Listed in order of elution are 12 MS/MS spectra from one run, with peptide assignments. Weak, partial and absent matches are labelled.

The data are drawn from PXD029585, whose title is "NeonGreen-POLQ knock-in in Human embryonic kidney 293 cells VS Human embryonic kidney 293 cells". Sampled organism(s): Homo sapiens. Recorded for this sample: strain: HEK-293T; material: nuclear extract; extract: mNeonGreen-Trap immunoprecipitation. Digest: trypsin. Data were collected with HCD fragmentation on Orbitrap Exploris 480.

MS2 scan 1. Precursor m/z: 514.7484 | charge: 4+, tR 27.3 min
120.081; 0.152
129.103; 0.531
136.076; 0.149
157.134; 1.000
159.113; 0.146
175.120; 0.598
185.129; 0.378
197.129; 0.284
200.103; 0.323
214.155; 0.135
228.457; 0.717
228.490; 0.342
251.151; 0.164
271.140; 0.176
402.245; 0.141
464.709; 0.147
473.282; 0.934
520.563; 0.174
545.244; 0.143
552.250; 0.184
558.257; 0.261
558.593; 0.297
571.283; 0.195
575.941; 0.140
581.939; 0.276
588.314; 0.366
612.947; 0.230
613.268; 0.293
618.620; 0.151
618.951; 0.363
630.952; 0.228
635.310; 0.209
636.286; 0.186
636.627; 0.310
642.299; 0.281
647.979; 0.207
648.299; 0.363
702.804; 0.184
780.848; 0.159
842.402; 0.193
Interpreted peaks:
- 157.134: a2
- 175.120: y1
- 185.129: b2
- 200.103: AQ internal
- 251.151: LH internal
- 271.140: AQA internal
- 402.245: y3
- 473.282: y4
- 520.563: y12^3
- 552.250: b14^3
- 558.257: y13^3
- 558.593: y13^3+i
- 571.283: y5-NH3
- 581.939: y14^3
- 588.314: y5
- 635.310: y10^2
- 648.299: y16^3
- 702.804: y11-H2O^2
Candidate sequences:
  LAQALHEMREQHDAQVR, carrying an aluminium ion in place of three protons (+23.958 Da) at an undetermined site: high
Protein match: Lamin-B1 (LMNB1, P20700)
Location: 242-258

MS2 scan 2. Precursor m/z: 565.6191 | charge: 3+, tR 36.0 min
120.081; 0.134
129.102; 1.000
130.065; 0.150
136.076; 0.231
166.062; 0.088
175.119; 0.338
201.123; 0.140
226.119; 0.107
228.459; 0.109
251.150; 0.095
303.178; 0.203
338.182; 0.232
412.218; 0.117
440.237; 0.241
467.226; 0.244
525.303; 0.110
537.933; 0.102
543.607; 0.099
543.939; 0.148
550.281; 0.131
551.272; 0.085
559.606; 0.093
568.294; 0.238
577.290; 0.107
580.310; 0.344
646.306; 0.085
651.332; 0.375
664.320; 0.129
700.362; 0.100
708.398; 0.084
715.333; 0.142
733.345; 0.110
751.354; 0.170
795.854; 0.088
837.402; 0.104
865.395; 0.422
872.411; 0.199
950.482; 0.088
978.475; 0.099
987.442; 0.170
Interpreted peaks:
- 120.081: b2-NH3^2
- 136.076: imm Y
- 175.119: y1
- 338.182: y2
- 412.218: y6^2
- 467.226: y3
- 580.310: y4
- 700.362: b6
- 708.398: y5
- 872.411: b8
- 987.442: b9
Candidate sequences:
  RVSIS[Formyl]EGDDKIEYR: low
  RVS[Formyl]ISEGDDKIEYR: low
The doubt is over which residue is modified.
Protein match: rRNA 2'-O-methyltransferase fibrillarin (FBL, P22087)
Location: 122-135

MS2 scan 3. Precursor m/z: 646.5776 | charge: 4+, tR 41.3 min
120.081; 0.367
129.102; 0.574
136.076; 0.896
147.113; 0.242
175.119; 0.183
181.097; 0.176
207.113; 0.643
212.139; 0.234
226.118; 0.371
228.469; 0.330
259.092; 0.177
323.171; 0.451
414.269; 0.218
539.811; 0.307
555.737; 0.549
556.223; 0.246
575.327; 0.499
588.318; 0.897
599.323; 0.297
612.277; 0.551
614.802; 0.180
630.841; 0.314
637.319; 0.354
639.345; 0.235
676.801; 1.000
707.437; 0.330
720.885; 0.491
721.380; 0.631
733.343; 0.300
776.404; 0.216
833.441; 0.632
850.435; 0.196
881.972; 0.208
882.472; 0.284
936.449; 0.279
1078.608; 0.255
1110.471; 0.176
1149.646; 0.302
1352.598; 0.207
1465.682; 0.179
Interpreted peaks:
- 120.081: imm F
- 136.076: imm Y
- 175.119: y1
- 207.113: a2
- 599.323: y10^2
- 733.343: b13-NH3^2
- 850.435: y7
- 1465.682: b13-NH3
Candidate sequences:
  SFNQSSHLYAHLPIHTGEKPYR via the M+1 peak: low

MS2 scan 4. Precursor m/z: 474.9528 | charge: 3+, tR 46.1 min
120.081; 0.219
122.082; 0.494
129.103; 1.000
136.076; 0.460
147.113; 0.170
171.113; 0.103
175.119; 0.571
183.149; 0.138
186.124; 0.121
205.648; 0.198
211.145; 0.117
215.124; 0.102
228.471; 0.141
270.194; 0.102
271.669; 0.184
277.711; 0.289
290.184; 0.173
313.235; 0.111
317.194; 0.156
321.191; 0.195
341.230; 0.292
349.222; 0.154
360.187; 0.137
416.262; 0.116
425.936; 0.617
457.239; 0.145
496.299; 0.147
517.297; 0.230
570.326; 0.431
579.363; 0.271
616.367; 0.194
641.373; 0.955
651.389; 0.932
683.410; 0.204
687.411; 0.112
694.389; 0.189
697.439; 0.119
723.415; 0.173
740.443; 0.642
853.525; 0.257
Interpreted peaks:
- 175.119: y1
- 317.194: y3
- 321.191: y7^2
- 360.187: b4
- 416.262: y4
- 457.239: b5
- 570.326: b6
- 641.373: y7
- 683.410: b7
- 723.415: y8-NH3
- 740.443: y8
Candidate sequences:
  SGKSPILVAT[Dehydrated]AVAAR: high
Precursor mass error: +0.8 ppm
Bond coverage: 8 of 14
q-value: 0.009

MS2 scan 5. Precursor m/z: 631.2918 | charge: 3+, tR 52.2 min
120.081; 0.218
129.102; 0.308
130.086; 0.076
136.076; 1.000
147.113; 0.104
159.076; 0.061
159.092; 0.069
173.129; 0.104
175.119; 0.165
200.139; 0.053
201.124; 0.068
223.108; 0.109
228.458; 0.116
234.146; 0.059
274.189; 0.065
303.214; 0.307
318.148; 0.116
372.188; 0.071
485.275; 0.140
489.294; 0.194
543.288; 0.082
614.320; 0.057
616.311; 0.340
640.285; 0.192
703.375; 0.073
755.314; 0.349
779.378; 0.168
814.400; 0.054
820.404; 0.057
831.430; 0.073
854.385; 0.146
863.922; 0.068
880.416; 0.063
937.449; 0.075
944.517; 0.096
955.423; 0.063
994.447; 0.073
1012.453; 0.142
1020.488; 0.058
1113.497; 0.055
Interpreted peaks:
- 120.081: b3-H2O^2
- 129.102: y1-H2O
- 130.086: y1-NH3
- 136.076: imm Y
- 147.113: y1
- 159.076: TG internal
- 159.092: imm W
- 173.129: TV-CO internal
- 201.124: TV internal
- 303.214: y2
- 372.188: b4
- 485.275: b5
- 489.294: y3
- 616.311: b6
- 640.285: y4
- 755.314: y5
- 779.378: b7
- 854.385: y6
- 880.416: b8
- 937.449: b9
- 955.423: y7
- 994.447: y8-H2O
- 1012.453: y8
- 1020.488: b10-H2O
- 1113.497: y9
Candidate sequences:
  KGADIMYTGTVDC[Trioxidation]WRK: high
Precursor mass error: -3.6 ppm
Bond coverage: 12 of 15

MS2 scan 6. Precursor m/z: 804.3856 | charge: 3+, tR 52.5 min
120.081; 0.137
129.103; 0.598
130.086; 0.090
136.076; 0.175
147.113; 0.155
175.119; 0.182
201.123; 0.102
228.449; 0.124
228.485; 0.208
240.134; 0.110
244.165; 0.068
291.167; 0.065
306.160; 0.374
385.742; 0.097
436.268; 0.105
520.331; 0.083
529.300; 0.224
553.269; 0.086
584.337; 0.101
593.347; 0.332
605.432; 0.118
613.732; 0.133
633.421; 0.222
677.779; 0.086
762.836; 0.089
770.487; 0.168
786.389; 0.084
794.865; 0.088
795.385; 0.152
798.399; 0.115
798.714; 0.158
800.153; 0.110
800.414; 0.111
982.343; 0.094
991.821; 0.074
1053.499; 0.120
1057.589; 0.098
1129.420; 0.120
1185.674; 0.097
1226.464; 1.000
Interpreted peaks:
- 120.081: imm F
- 175.119: y1
- 385.742: b6^2
- 436.268: b7^2
- 520.331: b4
- 529.300: b9^2
- 584.337: b10-H2O^2
- 593.347: b10^2
- 613.732: y10^2
- 633.421: b5
- 677.779: y11^2
- 770.487: b6
- 798.714: p-NH3^3
- 982.343: y8
- 1057.589: b9
- 1129.420: y9
- 1185.674: b10
- 1226.464: y10
Candidate sequences:
  RHILIHTGEKPFECD[Dehydrated]ICDM[Oxidation]R: very low
  RHILIHTGEKPFECDICD[Dehydrated]M[Oxidation]R: very low
  RHILIHTGEKPFE[Dehydrated]CDICDM[Oxidation]R: very low
The doubt is over which residue is modified.

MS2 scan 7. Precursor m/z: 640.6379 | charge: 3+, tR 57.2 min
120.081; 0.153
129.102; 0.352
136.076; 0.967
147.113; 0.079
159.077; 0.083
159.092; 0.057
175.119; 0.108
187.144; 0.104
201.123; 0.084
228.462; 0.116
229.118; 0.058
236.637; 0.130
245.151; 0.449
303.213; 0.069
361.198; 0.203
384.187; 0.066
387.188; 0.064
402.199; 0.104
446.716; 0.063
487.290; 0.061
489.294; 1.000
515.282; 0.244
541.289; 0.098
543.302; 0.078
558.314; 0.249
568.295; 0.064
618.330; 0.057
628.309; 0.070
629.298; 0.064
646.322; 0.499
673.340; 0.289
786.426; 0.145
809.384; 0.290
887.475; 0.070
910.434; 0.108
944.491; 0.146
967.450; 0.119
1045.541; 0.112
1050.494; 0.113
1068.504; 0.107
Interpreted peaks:
- 129.102: y1-H2O
- 136.076: imm Y
- 147.113: y1
- 159.077: GT internal
- 159.092: imm W
- 201.123: DI-CO internal
- 229.118: DI internal
- 236.637: y3-NH3^2
- 245.151: y3^2
- 303.213: y2
- 384.187: b4-H2O
- 387.188: GTDI internal
- 402.199: b4
- 446.716: b8-H2O^2
- 487.290: a5
- 489.294: y3
- 515.282: b5
- 618.330: a6
- 628.309: b6-H2O
- 629.298: b6-NH3
- 646.322: b6
- 809.384: b7
- 910.434: b8
- 967.450: b9
- 1050.494: b10-H2O
- 1068.504: b10
Candidate sequences:
  KGTDIMYTGTLDC[Dioxidation]WRK: low
  KGTDIMYTGTLDCW[Dioxidation]RK: very low
The doubt is over which residue is modified.
Protein match: ADP/ATP translocase 2 (SLC25A5, P05141)
Location: 245-260

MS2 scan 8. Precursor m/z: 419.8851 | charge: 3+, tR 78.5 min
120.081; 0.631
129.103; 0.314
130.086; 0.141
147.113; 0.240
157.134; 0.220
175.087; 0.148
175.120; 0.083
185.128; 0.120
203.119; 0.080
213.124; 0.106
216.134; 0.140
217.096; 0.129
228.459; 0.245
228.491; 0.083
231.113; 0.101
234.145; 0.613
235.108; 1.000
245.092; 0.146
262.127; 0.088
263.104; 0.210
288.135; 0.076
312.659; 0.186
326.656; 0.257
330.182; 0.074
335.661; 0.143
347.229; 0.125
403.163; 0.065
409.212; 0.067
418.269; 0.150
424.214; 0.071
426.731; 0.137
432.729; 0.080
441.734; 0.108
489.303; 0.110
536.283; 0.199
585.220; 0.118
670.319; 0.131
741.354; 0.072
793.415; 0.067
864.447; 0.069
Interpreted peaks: no ion series assigned
Candidate sequences: unidentified

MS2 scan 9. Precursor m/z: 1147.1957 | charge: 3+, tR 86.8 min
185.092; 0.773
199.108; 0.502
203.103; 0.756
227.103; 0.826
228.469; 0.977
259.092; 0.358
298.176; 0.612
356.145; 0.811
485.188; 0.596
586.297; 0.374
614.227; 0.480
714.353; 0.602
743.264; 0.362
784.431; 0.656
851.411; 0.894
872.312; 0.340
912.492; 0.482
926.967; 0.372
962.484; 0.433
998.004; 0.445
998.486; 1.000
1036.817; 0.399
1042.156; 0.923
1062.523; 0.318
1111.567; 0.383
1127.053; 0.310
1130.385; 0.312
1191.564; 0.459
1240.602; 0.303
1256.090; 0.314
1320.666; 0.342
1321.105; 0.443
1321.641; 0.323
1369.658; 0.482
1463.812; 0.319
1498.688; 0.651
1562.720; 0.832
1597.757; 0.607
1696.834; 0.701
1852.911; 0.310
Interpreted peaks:
- 185.092: b2-H2O
- 199.108: PE-CO internal
- 203.103: b2
- 227.103: PE internal
- 259.092: EE internal
- 298.176: b3-H2O
- 356.145: PEE internal
- 485.188: PEEE internal
- 586.297: y5
- 714.353: y6
- 851.411: y7
- 926.967: y16^2
- 962.484: y17^2
- 998.004: y18^2
- 998.486: y8
- 1062.523: y19^2
- 1111.567: y9
- 1127.053: y20^2
- 1191.564: y21^2
- 1240.602: y10
- 1256.090: y22^2
- 1369.658: y11
- 1498.688: y12
- 1562.720: y27^2
- 1597.757: y13
- 1696.834: y14
- 1852.911: y16
Candidate sequences:
  TTIPEEEEEEEEAAGVVVEEELFHQQGT[Formyl]PR: high
Precursor mass error: +1.9 ppm
Bond coverage: 19 of 29
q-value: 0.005
Protein match: Lamin-B1 (LMNB1, P20700)
Location: 548-577

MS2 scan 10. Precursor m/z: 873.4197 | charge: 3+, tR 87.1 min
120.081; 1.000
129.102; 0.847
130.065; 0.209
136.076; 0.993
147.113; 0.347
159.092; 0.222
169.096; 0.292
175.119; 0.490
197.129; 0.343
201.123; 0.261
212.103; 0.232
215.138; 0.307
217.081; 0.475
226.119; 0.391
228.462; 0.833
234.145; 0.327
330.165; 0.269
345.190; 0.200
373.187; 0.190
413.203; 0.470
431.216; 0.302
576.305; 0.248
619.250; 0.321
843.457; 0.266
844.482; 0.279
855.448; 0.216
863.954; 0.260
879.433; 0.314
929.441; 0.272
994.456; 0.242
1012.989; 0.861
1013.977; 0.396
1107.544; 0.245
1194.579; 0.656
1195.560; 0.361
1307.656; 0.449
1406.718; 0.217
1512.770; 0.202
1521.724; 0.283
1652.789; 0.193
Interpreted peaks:
- 120.081: imm F
- 136.076: imm Y
- 169.096: PA internal
- 175.119: y1
- 197.129: IT-H2O internal
- 201.123: IS internal
- 215.138: IT internal
- 217.081: b2
- 226.119: PAG internal
- 330.165: b3
- 373.187: PAGF internal
- 413.203: b4-H2O
- 431.216: b4
- 619.250: PAGFMD internal
- 879.433: y7
- 994.456: y8
- 1012.989: y18^2
- 1107.544: y9
- 1194.579: y10
- 1307.656: y11
- 1406.718: y12
- 1652.789: y14
Candidate sequences:
  TDITYPAGFMDVISIDKT[Formyl]GENFR: high
Precursor mass error: +0.1 ppm
Bond coverage: 12 of 22
Protein match: Small ribosomal subunit protein eS4, X isoform (RPS4X, P62701)
Location: 78-100

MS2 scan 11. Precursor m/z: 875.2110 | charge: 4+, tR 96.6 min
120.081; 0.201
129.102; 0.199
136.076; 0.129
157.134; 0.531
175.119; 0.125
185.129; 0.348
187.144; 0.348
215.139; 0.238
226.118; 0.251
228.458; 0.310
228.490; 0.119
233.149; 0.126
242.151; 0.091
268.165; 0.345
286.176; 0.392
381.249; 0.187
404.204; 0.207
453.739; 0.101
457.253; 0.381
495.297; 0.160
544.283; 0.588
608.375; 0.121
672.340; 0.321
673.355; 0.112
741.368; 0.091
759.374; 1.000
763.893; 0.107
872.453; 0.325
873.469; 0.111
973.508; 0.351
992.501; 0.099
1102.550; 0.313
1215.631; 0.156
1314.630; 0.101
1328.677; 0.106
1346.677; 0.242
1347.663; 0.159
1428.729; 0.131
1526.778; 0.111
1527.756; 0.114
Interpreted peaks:
- 157.134: a2
- 175.119: y1
- 185.129: b2
- 187.144: IT-CO internal
- 215.139: IT internal
- 226.118: PQ internal
- 242.151: QI internal
- 268.165: b3-H2O
- 286.176: b3
- 381.249: b4-H2O
- 457.253: y4
- 544.283: y5
- 608.375: b7-H2O
- 672.340: y6
- 741.368: y7-H2O
- 759.374: y7
- 872.453: y8
- 973.508: y9
- 1102.550: y10
- 1215.631: y11
Candidate sequences:
  AITIAGVPQS[Dehydrated]VTECVKQICLVM[Oxidation]LETLSQSPQGR: very low
  AITIAGVPQSVT[Dehydrated]ECVKQICLVM[Oxidation]LETLSQSPQGR: very low
  AITIAGVPQSVTE[Dehydrated]CVKQICLVM[Oxidation]LETLSQSPQGR: very low
The doubt is over which residue is modified.

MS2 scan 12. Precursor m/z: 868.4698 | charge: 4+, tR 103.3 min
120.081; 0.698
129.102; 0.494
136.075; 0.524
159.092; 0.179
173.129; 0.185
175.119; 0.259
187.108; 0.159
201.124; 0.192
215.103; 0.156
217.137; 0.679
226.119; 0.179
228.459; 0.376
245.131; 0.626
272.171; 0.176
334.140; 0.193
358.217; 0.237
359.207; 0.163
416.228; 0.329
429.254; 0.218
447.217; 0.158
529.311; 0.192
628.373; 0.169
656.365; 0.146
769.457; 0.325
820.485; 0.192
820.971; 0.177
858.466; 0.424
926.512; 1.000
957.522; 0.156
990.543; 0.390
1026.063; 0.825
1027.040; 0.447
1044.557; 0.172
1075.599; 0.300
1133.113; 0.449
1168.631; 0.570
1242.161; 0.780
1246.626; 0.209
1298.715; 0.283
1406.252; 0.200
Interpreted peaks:
- 120.081: imm F
- 175.119: y1
- 187.108: VD-CO internal
- 215.103: VD internal
- 217.137: a2
- 226.119: QP internal
- 245.131: b2
- 334.140: FAD internal
- 358.217: b3
- 429.254: b4
- 820.485: y14^2
- 858.466: y7
- 926.512: y16^2
- 990.543: y17^2
- 1026.063: y18^2
- 1075.599: y19^2
- 1133.113: y20^2
- 1168.631: y21^2
- 1242.161: y22^2
- 1298.715: y23^2
Candidate sequences:
  MLIAMVDVIFADVAQPDQTRIVALNAHTFLR via the M+2 peak: high
Bond coverage: 14 of 30
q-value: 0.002
Protein match: rRNA 2'-O-methyltransferase fibrillarin (FBL, P22087)
Location: 225-255